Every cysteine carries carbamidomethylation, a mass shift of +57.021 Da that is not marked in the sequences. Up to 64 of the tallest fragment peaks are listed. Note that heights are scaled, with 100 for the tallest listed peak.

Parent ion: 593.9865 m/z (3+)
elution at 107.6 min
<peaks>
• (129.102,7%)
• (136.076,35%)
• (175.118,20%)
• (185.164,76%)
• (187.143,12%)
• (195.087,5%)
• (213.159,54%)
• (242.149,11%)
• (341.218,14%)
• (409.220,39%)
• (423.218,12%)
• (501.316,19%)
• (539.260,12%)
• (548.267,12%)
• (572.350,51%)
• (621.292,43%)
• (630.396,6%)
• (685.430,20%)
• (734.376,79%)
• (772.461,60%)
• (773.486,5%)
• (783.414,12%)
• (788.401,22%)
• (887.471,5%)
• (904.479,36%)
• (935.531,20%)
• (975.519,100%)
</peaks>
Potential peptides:
1. ITGHIEGHYSLAIVNR	secure, 99%
Share of listed intensity explained: 42% | Backbone bonds with an ion: 8 of 15 | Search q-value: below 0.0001 | Protein match: Mannosyltransferase (PP_1780, Q88LZ6) | Species: Pseudomonas putida | Neutral mass: 1778.938 Da | Residues whose order the peaks leave open: I1-T2, G3-H4, I5-H8, I13-N15
Fragment assignments: 136.076 -> immonium Y; 175.118 -> y1+; 187.143 -> a2+; 195.087 -> int(GH); 409.220 -> b4+; 423.218 -> b8++; 501.316 -> y4+; 539.260 -> b10-H2O++; 548.267 -> b10++; 572.350 -> y5+; 685.430 -> y6+; 772.461 -> y7+; 783.414 -> y14++; 935.531 -> y8+
Likely interfering peptide: VLAGIINSSTGR [z=2] - 213.159 -> b2+; 341.218 -> b4+; 621.292 -> y6+; 734.376 -> y7+; 975.519 -> y10+

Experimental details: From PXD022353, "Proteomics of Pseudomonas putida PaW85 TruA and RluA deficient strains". The sample material stems from Pseudomonas putida KT2440. Sample details: strain: PaW85 (KT2440 isogenic); material: whole cells; genotype: rluA deletion; medium: M9 glucose + casamino acids; time: mid-log phase. Digestion of the proteins employed trypsin. Which instrument? LTQ Orbitrap XL.